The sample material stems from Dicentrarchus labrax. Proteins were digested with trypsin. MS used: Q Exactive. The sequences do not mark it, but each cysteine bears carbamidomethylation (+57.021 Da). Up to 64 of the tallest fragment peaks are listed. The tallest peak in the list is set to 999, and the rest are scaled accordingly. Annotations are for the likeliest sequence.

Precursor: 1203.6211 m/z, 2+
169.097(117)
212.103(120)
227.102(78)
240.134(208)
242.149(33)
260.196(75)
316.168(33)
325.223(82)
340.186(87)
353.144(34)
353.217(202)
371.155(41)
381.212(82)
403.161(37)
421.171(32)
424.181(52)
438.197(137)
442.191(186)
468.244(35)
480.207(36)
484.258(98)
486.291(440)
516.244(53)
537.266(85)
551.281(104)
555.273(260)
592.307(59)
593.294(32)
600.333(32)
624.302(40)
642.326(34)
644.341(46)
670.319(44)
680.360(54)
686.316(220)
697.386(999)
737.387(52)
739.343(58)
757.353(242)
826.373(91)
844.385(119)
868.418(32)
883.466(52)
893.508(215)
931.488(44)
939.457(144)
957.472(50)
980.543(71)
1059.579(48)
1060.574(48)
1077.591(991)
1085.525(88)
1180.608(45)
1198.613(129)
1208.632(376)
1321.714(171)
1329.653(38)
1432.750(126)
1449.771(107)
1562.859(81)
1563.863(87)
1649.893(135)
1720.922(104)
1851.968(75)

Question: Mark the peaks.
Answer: 260.196 is y2 +IK, 486.291 is y4 +PE, 600.333 is y5 +N, 697.386 is y6 +P, 893.508 is y8 +PV, 980.543 is y9 +S, 1077.591 is y10 +P, 1208.632 is y11 +M, 1321.714 is y12 +L, 1449.771 is y13 +Q, 1562.859 is y14 +L, 1649.893 is y15 +S, 1720.922 is y16 +A, 1851.968 is y17 +M, 371.155 is b4, 442.191 is b5 +A, 555.273 is b6 +L, 686.316 is b7 +M, 757.353 is b8 +A, 844.385 is b9 +S, 957.472 is b10 +L, 1085.525 is b11 +Q, 1198.613 is b12 +L, 1329.653 is b13 +M, 680.360 is y6-NH3, 1059.579 is y10-H2O, 1060.574 is y10-NH3, 1432.750 is y13-NH3, 353.144 is b4-H2O, 424.181 is b5-H2O, 537.266 is b6-H2O, 739.343 is b8-H2O, 826.373 is b9-H2O, 939.457 is b10-H2O, 1180.608 is b12-H2O, 169.097 is int PA, 212.103 is int PN, 227.102 is int PE, 240.134 is int PAA, 242.149 is int LQ, 316.168 is int ALM, 340.186 is int PEI, 353.217 is int PAAL, 381.212 is int PSPV, 438.197 is int PNPE, 484.258 is int PAALM, 551.281 is int PNPEI, 592.307 is int PSPVPN, 1563.863 is y14 iso1

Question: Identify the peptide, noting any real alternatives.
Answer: SDPAALMASLQLMPSPVPNPEIK - near certain, 99%

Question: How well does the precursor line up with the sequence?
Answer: Using the theoretical m/z of 1203.6240, one obtains an error of -2.4 ppm.